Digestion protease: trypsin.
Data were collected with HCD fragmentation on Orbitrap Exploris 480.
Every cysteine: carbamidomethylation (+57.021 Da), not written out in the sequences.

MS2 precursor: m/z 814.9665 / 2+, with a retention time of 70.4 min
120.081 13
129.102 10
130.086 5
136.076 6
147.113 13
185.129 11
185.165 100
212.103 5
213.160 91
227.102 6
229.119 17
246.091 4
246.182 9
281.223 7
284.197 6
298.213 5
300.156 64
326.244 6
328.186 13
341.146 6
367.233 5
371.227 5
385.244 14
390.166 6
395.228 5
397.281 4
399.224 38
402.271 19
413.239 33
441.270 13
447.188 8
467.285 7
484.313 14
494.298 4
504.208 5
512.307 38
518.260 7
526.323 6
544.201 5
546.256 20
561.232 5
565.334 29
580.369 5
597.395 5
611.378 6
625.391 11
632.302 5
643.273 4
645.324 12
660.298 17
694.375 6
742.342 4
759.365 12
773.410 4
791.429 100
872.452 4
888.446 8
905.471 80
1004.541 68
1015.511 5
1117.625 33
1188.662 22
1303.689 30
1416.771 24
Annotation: [(791.429, "y7"), (185.165, "a2"), (213.160, "b2"), (905.471, "y8"), (1004.541, "y9"), (300.156, "LDA internal"), (399.224, "VLDA internal"), (512.307, "b5"), (413.239, "LDAL internal"), (1117.625, "y10"), (1303.689, "y12"), (565.334, "y5"), (1416.771, "y13"), (1188.662, "y11"), (546.256, "PEYGV internal"), (402.271, "y4"), (229.119, "LD internal"), (385.244, "y4-NH3"), (484.313, "a5"), (147.113, "y1"), (328.186, "VLD internal"), (441.270, "b4"), (645.324, "PEYGVV internal"), (185.129, "AL internal"), (625.391, "b6"), (129.102, "y1-H2O"), (246.182, "y2"), (888.446, "y8-NH3"), (447.188, "PEYG internal"), (136.076, "imm(Y)"), (390.166, "PEY internal"), (694.375, "y6"), (227.102, "PE internal"), (326.244, "b3"), (284.197, "ALV internal"), (341.146, "NPE internal"), (130.086, "y1-NH3"), (212.103, "NP internal"), (597.395, "a6"), (504.208, "NPEY internal"), (494.298, "b5-H2O")]
Peptide matches:
  LVLDALVNPEYGVVK	99%
PTMs: none; Elemental formula: C76H125N17O22; Calculated mass: 1627.9185 Da; Matched intensity: 87%; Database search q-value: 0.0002; Precursor neutral mass: 1627.918 Da; Residues the ladder does not order: L1-V2, G12-V13